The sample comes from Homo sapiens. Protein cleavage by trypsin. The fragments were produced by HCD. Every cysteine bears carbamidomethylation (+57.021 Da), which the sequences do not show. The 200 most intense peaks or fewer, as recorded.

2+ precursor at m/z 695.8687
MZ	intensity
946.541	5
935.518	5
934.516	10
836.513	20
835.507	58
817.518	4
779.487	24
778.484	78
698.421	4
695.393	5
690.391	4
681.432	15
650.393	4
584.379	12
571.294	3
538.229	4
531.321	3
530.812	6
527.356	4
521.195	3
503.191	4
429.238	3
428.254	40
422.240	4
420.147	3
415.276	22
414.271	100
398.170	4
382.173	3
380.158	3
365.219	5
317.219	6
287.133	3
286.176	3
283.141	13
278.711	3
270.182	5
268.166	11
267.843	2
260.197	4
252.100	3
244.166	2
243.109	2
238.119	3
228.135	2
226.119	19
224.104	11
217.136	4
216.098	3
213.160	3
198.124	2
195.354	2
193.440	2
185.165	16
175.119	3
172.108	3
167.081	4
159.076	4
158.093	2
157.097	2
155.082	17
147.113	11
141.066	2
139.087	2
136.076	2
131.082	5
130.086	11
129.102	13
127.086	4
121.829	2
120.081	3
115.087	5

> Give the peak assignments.
127.086 → internal GP-28
129.102 → y1-18
130.086 → y1-17
131.082 → a2
141.066 → b2-18
147.113 → y1
155.082 → internal GP
159.076 → b2
198.124 → internal PQ-28
226.119 → internal PQ
260.197 → y2
268.166 → internal PGL
283.141 → internal GPQ
317.219 → y3
365.219 → internal PPGL
398.170 → internal DGPQ
414.271 → y4
415.276 → y4 isotope
422.240 → internal PGLPG
527.356 → y5
530.812 → y11^2
538.229 → b6-18
584.379 → y6
681.432 → y7
778.484 → y8
779.487 → y8 isotope
835.507 → y9
836.513 → y9 isotope
946.541 → y10-17

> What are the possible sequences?
* SADGPQGPPGLPGLK	very high

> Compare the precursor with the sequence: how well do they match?
The theoretical value, m/z 695.8699, yields a relative error of -1.7 ppm.